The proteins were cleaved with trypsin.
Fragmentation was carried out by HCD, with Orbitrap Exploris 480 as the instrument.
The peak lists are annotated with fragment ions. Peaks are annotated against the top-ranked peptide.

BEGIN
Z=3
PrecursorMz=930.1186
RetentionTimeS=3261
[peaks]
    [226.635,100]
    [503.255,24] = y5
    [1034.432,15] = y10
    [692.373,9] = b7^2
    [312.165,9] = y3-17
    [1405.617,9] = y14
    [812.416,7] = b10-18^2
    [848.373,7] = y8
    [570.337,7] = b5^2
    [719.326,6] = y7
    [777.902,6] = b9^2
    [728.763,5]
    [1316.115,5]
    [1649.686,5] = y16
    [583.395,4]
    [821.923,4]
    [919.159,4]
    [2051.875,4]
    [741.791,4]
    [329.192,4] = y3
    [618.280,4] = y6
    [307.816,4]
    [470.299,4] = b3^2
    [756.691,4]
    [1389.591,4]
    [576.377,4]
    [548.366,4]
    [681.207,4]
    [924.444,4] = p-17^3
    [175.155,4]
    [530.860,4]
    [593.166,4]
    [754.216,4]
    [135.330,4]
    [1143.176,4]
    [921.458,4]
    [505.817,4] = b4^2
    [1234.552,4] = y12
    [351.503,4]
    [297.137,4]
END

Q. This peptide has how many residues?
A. Its length is 21 residues.

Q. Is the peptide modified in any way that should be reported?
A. Yes. The peptide carries the following: a TMTpro tag on the N-terminus and a TMTpro tag on K1.

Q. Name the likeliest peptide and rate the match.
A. [TMTpro]-K[TMTpro]AMAEEDNGSIGEETDSSPGR [99%]

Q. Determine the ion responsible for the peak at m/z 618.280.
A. m/z 618.280 is assigned as y6, that is, the last 6 residues (DSSPGR), charge 1+.

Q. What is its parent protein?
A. Stromal interaction molecule 1 (Stim1, P70302), residues 651 to 671.

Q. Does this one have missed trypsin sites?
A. 1 in total, after K1.